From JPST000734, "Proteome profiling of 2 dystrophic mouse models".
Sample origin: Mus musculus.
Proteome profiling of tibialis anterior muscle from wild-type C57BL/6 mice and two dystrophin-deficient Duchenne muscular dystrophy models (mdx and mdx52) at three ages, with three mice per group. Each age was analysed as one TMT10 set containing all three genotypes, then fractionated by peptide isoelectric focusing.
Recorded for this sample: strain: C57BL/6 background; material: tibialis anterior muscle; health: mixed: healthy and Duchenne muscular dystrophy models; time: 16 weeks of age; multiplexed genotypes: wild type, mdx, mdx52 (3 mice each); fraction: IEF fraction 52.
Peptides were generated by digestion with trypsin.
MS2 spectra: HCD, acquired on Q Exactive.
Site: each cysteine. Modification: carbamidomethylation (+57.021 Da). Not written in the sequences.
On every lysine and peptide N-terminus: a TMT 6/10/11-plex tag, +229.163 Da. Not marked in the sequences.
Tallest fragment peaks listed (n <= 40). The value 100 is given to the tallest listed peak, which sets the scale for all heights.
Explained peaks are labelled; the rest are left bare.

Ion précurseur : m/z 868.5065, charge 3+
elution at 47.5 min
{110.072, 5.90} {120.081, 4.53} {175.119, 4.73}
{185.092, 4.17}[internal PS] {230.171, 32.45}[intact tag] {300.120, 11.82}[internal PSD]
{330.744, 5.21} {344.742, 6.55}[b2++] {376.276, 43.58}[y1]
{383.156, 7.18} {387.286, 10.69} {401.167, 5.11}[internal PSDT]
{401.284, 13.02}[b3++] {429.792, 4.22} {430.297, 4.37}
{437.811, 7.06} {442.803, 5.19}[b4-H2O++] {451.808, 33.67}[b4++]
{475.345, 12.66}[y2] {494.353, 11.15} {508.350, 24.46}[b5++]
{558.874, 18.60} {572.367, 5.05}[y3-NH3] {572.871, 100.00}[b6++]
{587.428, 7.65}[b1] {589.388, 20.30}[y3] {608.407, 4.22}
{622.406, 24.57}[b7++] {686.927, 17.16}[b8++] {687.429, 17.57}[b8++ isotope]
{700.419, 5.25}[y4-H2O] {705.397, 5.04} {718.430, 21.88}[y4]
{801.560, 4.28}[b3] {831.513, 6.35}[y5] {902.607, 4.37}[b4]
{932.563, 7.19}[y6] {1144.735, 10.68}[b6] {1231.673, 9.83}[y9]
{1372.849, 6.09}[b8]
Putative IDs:
1. KTITLEVEPSDTIENVK 0.99
PTMs: only the fixed ones; Chemical formula: C107[13C]12H202N23[15N]3O37; Backbone bonds with an ion: 14 of 16; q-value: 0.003